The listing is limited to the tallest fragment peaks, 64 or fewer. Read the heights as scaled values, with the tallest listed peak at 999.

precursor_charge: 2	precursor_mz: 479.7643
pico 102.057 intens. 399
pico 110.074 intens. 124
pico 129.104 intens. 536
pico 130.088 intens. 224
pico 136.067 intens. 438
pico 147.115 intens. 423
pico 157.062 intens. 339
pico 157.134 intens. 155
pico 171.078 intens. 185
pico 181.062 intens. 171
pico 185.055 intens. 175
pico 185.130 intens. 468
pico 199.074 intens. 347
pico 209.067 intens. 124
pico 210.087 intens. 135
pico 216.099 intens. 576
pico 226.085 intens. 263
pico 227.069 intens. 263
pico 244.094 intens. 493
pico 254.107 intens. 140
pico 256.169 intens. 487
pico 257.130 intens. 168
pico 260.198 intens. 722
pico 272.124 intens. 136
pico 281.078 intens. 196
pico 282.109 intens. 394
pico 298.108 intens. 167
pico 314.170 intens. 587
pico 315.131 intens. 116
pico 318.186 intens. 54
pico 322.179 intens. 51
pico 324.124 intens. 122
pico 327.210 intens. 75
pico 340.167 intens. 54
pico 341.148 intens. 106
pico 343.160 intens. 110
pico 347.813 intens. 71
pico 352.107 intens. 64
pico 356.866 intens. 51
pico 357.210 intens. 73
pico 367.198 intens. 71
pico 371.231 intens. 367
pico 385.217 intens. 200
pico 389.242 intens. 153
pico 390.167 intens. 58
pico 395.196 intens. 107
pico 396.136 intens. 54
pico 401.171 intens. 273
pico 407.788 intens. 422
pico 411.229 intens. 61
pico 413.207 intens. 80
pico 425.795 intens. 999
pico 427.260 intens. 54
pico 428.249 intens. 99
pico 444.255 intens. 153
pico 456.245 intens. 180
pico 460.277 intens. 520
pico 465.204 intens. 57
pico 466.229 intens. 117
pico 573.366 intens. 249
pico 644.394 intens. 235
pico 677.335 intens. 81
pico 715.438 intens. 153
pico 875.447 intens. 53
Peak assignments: y1 147.115, y2 260.198, y3 389.242, y4 460.277, y5 573.366, y6 644.394, y7 715.438, b2 244.094, b3 315.131, y1-18 129.104, y1-17 130.088, y3-18 371.231, b2-18 226.085, b2-17 227.069, b3-17 298.108, a2 216.099, AAL internal 256.169, EAA internal 272.124, LAE internal 314.170, imm(E) 102.057
ID: NEAALAELK
Est. probability: 99%
Chemical formula: C41H71N11O15; Calculated monoisotopic mass: 957.5131 Da; Error: +1.0 ppm; Share of listed intensity explained: 48%; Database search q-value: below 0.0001; From protein: Large ribosomal subunit protein uL10 (rplJ, Q8NT29); Protein positions: 6-14; Neutral mass: 957.514 Da; Residues the ladder does not order: N1-E2

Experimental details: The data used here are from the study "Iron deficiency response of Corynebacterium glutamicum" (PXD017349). The sample was prepared from Corynebacterium glutamicum ATCC 13032. Enzyme: trypsin. Acquired on TripleTOF 6600.